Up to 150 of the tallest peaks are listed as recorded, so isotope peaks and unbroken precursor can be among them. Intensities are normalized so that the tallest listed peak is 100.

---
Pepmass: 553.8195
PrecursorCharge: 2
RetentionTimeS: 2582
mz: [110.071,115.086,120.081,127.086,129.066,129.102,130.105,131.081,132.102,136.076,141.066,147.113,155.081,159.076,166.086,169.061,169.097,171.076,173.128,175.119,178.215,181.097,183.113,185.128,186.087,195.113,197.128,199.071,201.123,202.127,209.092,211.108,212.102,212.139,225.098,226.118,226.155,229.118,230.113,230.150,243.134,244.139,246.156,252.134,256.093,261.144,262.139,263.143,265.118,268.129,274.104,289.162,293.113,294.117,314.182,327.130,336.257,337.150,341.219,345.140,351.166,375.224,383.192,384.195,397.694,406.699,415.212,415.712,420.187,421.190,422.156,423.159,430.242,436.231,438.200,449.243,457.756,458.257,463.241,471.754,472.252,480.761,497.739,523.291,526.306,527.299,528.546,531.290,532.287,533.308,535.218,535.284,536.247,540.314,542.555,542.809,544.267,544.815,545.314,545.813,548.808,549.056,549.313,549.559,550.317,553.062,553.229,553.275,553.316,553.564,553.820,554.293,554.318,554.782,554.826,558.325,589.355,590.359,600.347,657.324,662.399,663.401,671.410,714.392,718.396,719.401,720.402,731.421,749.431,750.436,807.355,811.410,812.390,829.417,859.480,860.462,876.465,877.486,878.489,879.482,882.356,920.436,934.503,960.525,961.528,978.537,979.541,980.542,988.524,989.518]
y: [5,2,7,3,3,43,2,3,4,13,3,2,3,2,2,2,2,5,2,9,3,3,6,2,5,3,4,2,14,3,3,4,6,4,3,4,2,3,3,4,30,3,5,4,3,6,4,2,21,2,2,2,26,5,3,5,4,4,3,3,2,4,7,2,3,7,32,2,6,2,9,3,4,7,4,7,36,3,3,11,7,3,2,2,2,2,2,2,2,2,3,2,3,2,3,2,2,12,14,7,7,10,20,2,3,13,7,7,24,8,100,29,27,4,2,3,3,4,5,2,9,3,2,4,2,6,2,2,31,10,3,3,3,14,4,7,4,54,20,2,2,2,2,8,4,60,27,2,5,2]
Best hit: KTQSILFNR (99%)
Modifications: none
Chemical formula: C49H83N15O14
Theoretical neutral mass: 1105.6244 Da
Precursor error: +0.0 ppm
Intensity explained: 44%
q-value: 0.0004
Protein's organism: Homo sapiens
Fragment ions: y1 = 175.12, y2 = 289.16, y3 = 436.23, y4 = 549.31, y5 = 662.40, y6 = 749.43, y7 = 877.49, y8 = 978.54, b2 = 230.15, b5 = 558.33, b6 = 671.41, y6-H2O = 731.42, y7-H2O = 859.48, y7-NH3 = 860.46, y7-H2O++ = 430.24, y8-H2O = 960.53, b2-H2O = 212.14, b5-H2O = 540.31, b8-H2O++ = 457.76, p-H2O++ = 544.82, p++ = 553.82, Imm-F = 120.08, b8-H2O++ M+1 = 458.26, p-H2O++ M+1 = 545.31, p-H2O++ M+2 = 545.81, y4 M+1 = 550.32, p++ M+1 = 554.32, y5 M+1 = 663.40, y6 M+1 = 750.44, y7 M+1 = 878.49, y8-H2O M+1 = 961.53, y8 M+1 = 979.54, y8 M+2 = 980.54
Probable co-eluting peptide: TRVDKNDIF (2+, m/z 554.29): y1 = 166.09, b4 = 472.25, b5 = 600.35, b6 = 714.39, b7 = 829.42

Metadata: The sample comes from Homo sapiens. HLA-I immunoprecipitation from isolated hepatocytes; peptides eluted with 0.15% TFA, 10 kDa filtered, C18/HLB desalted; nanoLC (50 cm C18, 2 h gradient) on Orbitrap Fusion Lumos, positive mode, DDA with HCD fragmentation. Sample details: extract: HLA-I bound peptides (immunoprecipitation). Which protease was used? None; the peptides were measured undigested. For these measurements the instrument was Orbitrap Fusion Lumos and fragmentation was done by HCD.